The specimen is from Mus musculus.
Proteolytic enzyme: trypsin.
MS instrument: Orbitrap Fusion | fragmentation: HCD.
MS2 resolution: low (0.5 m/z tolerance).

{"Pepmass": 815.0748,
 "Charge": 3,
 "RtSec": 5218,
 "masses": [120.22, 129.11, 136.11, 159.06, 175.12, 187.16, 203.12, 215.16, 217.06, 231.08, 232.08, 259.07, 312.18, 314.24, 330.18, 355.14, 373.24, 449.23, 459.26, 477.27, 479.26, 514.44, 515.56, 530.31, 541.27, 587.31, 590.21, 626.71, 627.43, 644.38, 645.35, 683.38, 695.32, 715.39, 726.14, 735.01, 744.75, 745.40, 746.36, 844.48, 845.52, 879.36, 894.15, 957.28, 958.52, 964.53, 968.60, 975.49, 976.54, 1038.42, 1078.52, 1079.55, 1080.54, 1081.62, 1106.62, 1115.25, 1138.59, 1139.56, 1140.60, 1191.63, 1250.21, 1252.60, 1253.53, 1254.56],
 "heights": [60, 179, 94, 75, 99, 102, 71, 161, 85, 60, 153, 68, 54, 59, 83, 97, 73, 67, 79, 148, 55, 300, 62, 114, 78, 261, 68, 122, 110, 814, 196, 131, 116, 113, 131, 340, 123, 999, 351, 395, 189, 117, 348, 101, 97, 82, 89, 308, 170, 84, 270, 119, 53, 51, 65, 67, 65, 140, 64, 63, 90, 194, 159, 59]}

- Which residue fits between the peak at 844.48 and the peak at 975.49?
  The distance between the peaks is 131.01, which fits the residue mass of methionine (M), 131.04.

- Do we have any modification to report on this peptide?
  No.

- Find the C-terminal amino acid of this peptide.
  Residue: arginine (R).

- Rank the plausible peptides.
  - ITDFIKFDTGNLCMVTGGANLGR, 99%

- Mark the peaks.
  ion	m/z
imm. F	120.22
y1	175.12
a2	187.16
b2	215.16
y2	232.08
b3-18	312.18
b3	330.18
y8(2+)	373.24
a4	449.23
b4	477.27
y5	530.31
b9(2+)	541.27
y6	587.31
b5	590.21
b11(2+)	626.71
y7	644.38
y7 isotope	645.35
b12(2+)	683.38
b13(2+)	735.01
y8	745.40
y8 isotope	746.36
y9	844.48
y9 isotope	845.52
b18(2+)	957.28
y10	975.49
y10 isotope	976.54
y11	1078.52
y11 isotope	1079.55
y21(2+)	1115.25
b10	1138.59
y12	1191.63
b11	1252.60
b11 isotope	1253.53

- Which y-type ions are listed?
  y1, y2, y5, y6, y7, y8, y9, y10, y11, y12 and y21.

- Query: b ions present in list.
  b2, b3, b4, b5, b9, b10, b11, b12, b13 and b18.